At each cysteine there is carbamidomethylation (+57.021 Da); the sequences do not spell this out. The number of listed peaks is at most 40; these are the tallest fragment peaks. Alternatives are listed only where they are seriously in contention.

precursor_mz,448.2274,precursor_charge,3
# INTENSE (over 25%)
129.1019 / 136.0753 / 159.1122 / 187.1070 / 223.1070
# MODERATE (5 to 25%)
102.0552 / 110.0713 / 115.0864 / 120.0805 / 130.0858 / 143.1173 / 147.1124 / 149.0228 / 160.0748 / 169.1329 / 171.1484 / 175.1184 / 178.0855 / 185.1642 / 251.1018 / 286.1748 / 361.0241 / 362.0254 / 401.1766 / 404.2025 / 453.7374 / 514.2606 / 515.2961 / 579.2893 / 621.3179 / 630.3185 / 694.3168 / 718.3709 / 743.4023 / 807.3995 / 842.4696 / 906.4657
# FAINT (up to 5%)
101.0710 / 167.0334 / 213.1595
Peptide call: SYSVVLDEM[Oxidation]KR
Estimated confidence: very high, 99%
Chemical formula: C57H95N15O20S; Error: +0.4 ppm; From protein: H(+)-transporting two-sector ATPase (PTTT1_LOCUS9686, A0A8J9X105); Position in protein: 490-500; Stretches of unproven order: S1-Y2, S3-V4, E8-K10
Annotation: y1 (175.12), y4 (579.29), y5 (694.32), y6 (807.40), y6(2+) (404.20), y7 (906.47), y7(2+) (453.74), b2 (251.10), y5-64 (630.32), y6-64 (743.40), y7-64 (842.47), a2 (223.11), int SV-28 (159.11), int VL-28 (185.16), int SV (187.11), int VL (213.16), int SVV (286.17), imm E (102.06), imm Y (136.08)
Another precursor seems to contribute: AASGNIIPSSTGAAK/3 at m/z 448.91, with y1 (147.11), b5 (401.18), b6 (514.26), y7 (621.32), y8 (718.37)

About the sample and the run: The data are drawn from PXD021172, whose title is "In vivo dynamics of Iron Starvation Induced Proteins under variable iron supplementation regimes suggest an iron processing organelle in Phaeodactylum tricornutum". The analysed material came from Phaeodactylum tricornutum. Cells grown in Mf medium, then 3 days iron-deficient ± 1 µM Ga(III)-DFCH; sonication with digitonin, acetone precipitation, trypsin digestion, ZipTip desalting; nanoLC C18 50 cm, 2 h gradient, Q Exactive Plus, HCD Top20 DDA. The proteins were cleaved with trypsin. The spectra were recorded on Q Exactive Plus.